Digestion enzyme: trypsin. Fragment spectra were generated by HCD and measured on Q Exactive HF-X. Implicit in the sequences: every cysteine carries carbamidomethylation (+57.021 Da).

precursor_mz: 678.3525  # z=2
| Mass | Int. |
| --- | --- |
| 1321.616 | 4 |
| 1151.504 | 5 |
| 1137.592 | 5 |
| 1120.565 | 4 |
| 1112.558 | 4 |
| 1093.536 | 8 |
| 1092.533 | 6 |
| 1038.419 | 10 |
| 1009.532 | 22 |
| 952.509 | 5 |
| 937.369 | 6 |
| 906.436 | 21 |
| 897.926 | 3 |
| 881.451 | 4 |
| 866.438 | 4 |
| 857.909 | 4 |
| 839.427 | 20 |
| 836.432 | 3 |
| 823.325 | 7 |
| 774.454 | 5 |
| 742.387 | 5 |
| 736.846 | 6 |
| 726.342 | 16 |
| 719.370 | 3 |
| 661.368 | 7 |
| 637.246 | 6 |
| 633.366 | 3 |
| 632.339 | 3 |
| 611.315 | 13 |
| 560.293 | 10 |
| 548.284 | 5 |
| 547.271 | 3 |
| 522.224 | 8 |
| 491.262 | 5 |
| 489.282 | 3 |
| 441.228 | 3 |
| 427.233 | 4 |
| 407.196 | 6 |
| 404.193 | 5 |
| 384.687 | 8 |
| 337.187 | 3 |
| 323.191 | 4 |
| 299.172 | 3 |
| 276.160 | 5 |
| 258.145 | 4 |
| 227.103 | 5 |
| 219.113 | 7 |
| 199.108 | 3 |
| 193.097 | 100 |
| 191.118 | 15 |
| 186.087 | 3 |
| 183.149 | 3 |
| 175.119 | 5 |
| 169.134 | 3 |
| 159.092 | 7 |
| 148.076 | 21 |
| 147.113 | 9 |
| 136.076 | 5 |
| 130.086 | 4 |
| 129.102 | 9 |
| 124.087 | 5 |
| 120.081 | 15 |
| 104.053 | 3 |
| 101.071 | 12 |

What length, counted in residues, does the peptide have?
It contains 12 residues.

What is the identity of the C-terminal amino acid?
Residue: arginine (R).

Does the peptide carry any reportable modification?
No.

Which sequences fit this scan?
1) AFQGLLDSYSVR: 99%

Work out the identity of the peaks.
175.119  y1
611.315  y5
726.342  y6
839.427  y7
952.509  y8
1009.532  y9
1137.592  y10
219.113  b2
404.193  b4
1120.565  y10-17
560.293  y10-18(2+)
191.118  a2
299.172  internal QGL
101.071  immonium Q
120.081  immonium F
136.076  immonium Y
Further peaks fit a co-eluting peptide: HVLSTFGPVPEFSGATVER [z=3] - y6 632.339, y7 719.370, b7 742.387, y8 866.438, y10 1092.533